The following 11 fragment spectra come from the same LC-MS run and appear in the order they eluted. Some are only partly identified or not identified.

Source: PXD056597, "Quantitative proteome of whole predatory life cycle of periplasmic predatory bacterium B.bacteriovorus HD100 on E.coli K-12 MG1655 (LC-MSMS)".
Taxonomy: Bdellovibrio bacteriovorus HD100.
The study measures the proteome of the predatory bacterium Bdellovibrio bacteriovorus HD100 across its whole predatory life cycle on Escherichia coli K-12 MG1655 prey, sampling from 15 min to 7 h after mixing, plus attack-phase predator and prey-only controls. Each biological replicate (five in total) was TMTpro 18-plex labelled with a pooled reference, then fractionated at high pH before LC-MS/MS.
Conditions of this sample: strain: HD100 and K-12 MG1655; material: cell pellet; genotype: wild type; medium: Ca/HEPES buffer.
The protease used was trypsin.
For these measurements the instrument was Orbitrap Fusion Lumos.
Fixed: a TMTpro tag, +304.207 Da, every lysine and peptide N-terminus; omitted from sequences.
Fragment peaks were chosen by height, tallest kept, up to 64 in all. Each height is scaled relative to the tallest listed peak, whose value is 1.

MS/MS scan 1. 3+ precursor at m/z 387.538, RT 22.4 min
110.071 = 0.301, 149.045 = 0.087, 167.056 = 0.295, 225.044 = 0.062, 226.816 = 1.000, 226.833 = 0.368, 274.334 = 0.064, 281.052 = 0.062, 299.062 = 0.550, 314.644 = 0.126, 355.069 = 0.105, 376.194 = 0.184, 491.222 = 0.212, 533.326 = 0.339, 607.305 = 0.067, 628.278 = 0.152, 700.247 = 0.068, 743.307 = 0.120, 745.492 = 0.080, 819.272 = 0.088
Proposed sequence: IDHDNSR (confidence 0.90)
Protein's organism: Bdellovibrio bacteriovorus
Peak labels:
m/z 533.326: b2
m/z 110.071: Imm-H
m/z 491.222: y4
m/z 376.194: y3
m/z 628.278: y5
m/z 314.644: y5(2+)
m/z 743.307: y6

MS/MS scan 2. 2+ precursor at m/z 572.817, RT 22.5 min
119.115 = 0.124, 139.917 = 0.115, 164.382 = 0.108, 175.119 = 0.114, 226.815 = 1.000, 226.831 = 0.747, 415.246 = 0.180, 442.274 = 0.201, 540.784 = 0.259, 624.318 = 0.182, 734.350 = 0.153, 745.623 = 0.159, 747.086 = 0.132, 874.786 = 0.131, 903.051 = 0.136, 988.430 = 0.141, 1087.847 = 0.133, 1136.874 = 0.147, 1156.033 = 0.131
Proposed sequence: unassigned

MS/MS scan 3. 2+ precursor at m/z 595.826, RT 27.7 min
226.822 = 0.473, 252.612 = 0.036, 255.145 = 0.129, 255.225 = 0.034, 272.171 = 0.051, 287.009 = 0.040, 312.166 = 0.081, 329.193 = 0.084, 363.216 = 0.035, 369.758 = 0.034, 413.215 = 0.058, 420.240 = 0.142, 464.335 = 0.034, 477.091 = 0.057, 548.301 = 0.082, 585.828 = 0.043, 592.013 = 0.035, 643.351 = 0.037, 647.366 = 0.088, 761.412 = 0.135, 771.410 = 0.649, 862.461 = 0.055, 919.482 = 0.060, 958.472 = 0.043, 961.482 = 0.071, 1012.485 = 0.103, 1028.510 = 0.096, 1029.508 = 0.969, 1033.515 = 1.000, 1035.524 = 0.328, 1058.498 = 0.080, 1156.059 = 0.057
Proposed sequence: DQVNTGPR (confidence 0.90)
Protein's organism: Bdellovibrio bacteriovorus
Peak labels:
m/z 771.410: y7
m/z 420.240: b1
m/z 761.412: b4
m/z 255.145: y2-NH3
m/z 647.366: b3
m/z 329.193: y3
m/z 548.301: b2
m/z 312.166: y3-NH3
m/z 919.482: b6
m/z 413.215: y4-NH3
m/z 862.461: b5
m/z 272.171: y2
m/z 643.351: y6

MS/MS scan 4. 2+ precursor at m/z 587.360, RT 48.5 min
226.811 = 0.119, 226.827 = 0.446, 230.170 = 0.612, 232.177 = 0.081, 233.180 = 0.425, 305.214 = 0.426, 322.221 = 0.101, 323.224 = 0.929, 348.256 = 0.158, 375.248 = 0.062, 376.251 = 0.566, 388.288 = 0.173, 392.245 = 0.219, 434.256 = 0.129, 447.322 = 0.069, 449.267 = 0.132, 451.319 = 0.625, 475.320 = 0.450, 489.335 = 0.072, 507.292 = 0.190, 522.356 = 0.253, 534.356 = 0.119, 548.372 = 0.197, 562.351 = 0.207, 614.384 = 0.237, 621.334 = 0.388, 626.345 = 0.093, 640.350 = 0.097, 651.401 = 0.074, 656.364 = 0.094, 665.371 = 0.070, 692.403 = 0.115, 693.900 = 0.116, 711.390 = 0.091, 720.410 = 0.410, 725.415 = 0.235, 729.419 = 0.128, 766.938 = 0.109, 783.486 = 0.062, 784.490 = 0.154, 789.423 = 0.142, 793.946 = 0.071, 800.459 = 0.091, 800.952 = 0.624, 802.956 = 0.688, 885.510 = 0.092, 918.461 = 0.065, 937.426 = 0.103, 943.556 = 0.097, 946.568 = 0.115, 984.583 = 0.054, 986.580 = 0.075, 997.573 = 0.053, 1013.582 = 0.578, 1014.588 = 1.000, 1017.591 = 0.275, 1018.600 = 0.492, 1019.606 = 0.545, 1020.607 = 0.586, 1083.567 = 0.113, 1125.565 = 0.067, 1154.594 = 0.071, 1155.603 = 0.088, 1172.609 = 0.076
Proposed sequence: unidentified

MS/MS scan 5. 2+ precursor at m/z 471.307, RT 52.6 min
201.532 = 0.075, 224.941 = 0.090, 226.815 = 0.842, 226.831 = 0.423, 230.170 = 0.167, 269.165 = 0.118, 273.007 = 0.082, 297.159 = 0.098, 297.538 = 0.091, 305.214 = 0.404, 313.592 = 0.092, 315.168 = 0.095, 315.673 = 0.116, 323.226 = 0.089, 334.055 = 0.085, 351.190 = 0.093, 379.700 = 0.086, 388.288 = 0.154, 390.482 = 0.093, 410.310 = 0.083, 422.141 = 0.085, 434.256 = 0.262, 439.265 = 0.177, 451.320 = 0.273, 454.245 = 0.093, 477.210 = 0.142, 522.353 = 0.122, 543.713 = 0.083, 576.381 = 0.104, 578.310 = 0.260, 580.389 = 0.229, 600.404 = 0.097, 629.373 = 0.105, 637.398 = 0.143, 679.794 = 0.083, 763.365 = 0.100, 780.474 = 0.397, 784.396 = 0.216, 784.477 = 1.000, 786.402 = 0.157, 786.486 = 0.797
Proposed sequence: none found

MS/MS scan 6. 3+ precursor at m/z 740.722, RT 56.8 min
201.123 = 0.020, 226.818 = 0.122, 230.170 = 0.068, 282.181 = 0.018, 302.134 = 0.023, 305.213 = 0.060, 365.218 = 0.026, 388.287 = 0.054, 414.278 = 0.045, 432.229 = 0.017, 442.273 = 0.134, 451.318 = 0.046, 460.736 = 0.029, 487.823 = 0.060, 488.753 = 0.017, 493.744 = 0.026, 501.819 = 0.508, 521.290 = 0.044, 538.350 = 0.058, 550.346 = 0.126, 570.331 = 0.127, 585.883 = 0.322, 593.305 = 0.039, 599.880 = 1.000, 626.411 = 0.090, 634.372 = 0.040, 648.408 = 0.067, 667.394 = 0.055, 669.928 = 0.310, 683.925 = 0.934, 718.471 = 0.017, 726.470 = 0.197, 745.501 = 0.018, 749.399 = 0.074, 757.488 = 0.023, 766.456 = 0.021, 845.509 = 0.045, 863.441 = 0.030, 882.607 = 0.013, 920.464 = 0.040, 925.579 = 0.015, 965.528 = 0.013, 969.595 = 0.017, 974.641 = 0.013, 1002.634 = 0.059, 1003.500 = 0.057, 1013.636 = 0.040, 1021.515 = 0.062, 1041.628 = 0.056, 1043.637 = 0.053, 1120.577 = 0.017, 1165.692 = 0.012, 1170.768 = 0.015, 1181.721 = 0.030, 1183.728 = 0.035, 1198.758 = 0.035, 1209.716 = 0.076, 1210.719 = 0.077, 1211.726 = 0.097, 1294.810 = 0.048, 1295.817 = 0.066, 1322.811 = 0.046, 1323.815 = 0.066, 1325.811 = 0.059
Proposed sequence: none found

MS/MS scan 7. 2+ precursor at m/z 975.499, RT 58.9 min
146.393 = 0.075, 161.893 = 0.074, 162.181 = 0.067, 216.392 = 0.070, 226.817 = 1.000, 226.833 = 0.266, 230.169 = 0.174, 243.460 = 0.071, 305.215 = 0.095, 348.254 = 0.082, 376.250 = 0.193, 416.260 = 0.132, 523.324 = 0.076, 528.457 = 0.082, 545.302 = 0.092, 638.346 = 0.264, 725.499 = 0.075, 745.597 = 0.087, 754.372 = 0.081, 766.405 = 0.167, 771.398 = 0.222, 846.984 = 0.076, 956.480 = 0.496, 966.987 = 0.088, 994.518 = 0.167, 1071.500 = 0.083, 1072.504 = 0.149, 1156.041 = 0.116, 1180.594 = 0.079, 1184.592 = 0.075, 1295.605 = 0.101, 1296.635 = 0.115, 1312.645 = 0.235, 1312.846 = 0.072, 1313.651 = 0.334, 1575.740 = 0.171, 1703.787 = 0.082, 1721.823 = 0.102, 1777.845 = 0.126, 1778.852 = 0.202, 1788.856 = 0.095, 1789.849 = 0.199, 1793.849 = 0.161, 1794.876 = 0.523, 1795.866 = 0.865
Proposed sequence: no reliable match

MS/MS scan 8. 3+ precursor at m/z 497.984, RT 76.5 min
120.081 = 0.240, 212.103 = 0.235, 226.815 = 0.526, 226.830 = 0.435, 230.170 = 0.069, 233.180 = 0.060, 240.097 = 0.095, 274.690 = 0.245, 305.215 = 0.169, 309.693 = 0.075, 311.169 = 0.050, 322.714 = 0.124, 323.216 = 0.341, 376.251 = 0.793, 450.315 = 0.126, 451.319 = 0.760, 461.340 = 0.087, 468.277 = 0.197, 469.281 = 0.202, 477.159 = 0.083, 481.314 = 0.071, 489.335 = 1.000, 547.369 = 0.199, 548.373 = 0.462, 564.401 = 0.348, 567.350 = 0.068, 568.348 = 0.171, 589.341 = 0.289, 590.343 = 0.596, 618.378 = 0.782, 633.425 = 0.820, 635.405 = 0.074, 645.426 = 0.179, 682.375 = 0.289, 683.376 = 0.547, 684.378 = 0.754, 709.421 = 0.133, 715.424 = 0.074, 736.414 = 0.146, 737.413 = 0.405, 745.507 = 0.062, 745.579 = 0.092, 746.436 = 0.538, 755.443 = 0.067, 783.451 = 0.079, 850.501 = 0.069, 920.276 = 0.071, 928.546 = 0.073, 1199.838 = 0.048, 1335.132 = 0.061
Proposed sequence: not identified

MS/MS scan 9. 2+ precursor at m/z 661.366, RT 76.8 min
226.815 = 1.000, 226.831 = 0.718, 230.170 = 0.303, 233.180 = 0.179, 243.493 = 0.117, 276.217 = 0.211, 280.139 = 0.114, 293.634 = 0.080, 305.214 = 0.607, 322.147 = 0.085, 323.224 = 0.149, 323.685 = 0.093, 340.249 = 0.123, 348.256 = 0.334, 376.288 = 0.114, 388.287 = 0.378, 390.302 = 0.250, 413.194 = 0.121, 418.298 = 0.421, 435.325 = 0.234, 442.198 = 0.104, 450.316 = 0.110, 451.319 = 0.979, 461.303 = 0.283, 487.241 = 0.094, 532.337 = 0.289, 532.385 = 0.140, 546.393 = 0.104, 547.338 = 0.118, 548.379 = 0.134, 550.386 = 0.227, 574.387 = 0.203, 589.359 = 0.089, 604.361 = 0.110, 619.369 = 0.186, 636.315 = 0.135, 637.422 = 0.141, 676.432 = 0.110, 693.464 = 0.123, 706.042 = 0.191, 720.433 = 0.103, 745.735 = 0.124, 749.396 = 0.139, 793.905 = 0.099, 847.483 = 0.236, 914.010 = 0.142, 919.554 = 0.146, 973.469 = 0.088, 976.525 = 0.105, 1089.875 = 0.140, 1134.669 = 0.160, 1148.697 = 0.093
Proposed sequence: unidentified

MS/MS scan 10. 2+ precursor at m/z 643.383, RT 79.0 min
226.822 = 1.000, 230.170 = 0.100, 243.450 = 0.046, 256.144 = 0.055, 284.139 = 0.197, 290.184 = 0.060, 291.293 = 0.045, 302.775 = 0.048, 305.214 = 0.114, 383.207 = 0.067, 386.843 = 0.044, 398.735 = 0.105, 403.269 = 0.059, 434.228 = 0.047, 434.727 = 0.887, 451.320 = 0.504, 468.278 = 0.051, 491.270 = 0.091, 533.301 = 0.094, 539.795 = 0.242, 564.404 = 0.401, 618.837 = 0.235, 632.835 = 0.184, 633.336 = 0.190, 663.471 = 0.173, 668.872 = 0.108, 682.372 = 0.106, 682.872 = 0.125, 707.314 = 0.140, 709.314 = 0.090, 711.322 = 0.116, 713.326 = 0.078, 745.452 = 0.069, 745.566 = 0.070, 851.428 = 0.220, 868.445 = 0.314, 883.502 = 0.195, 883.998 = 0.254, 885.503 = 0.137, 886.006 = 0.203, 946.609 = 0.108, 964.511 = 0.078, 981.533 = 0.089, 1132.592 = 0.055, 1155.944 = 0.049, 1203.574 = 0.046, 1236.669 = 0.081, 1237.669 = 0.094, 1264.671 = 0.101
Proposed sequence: unknown

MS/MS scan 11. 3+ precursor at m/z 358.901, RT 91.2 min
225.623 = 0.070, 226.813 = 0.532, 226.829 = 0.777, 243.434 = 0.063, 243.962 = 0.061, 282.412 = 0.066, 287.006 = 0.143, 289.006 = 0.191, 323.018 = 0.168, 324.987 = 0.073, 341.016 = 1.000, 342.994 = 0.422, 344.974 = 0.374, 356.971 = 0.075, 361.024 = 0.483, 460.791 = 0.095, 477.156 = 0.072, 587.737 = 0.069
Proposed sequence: unassigned